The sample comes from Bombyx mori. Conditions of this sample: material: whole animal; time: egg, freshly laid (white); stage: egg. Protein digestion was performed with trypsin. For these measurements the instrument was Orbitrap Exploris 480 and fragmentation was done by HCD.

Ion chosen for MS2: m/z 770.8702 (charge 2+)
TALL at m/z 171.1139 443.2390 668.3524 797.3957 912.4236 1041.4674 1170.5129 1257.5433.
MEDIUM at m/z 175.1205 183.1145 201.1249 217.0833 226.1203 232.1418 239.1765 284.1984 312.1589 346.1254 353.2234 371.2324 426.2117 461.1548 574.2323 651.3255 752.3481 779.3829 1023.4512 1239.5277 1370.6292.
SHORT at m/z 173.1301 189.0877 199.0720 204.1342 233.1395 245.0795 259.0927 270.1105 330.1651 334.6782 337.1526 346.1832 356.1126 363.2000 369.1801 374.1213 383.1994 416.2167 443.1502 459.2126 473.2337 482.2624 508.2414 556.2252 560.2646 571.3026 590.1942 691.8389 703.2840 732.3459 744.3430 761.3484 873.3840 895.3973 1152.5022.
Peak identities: 175.1205 y1 | 232.1418 y2 | 346.1832 y3 | 443.2390 y4 | 571.3026 y5 | 668.3524 y6 | 797.3957 y7 | 912.4236 y8 | 1041.4674 y9 | 1170.5129 y10 | 1257.5433 y11 | 1370.6292 y12 | 171.1139 b2 | 284.1984 b3 | 371.2324 b4 | 744.3430 b7 | 873.3840 b8 | 426.2117 y4-NH3 | 651.3255 y6-NH3 | 779.3829 y7-H2O | 895.3973 y8-NH3 | 1023.4512 y9-H2O | 1152.5022 y10-H2O | 1239.5277 y11-H2O | 353.2234 b4-H2O | 482.2624 b5-H2O | 173.1301 internal-LS-CO | 183.1145 internal-LS-H2O | 189.0877 internal-SE-CO | 199.0720 internal-SE-H2O | 201.1249 internal-LS | 217.0833 internal-SE | 226.1203 internal-PQ | 245.0795 internal-ED | 259.0927 internal-EE | 346.1254 internal-SEE | 356.1126 internal-EED-H2O | 374.1213 internal-EED | 459.2126 internal-LSEE | 461.1548 internal-SEED
Sequence: AVLSEEDEPQPNGR
Estimated confidence: 0.99
Close rivals: none close
PTMs: none | Calculated mass: 1539.7165 Da | Mass error: +6.1 ppm | Explained intensity: 87% | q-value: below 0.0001 | Measured neutral mass: 1539.726 Da | Order not shown by the fragments: A1-V2